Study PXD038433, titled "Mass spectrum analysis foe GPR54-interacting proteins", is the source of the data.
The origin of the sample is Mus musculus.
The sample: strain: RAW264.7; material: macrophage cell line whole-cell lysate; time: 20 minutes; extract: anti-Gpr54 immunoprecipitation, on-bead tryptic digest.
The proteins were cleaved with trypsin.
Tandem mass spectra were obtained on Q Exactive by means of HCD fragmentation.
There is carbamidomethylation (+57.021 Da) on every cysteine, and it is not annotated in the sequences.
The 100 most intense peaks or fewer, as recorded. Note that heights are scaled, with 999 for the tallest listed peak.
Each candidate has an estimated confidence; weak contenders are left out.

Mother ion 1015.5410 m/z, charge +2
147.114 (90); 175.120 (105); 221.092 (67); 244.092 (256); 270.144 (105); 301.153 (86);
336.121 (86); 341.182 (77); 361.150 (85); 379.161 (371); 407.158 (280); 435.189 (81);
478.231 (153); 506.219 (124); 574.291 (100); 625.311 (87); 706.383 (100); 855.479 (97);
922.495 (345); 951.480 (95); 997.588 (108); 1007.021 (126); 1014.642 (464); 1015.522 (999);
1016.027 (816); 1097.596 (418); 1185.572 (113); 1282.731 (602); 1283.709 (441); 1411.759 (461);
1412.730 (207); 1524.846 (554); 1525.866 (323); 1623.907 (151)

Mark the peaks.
{"147.114": "y1", "221.092": "internal-GY", "244.092": "b3", "336.121": "internal-DGY", "379.161": "a4", "407.158": "b4", "435.189": "internal-DGYV", "478.231": "a5", "506.219": "b5", "706.383": "y11++", "855.479": "y6", "922.495": "y15++", "1007.021": "p-NH3++", "1097.596": "y8", "1282.731": "y10", "1411.759": "y11", "1524.846": "y12", "1623.907": "y13"}

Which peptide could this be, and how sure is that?
ADGYVLEGKELEFYLRK 99%

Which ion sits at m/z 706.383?
The ion at m/z 706.383 is y11++, corresponding to the last 11 residues (EGKELEFYLRK), charge 2+.

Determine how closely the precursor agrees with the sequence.
Calculated m/z: 1015.5333; error: +7.6 ppm.

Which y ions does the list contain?
y1, y6, y8, y10, y11, y12, y13 and y15.

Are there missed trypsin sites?
The count is 2, after K9 and R16.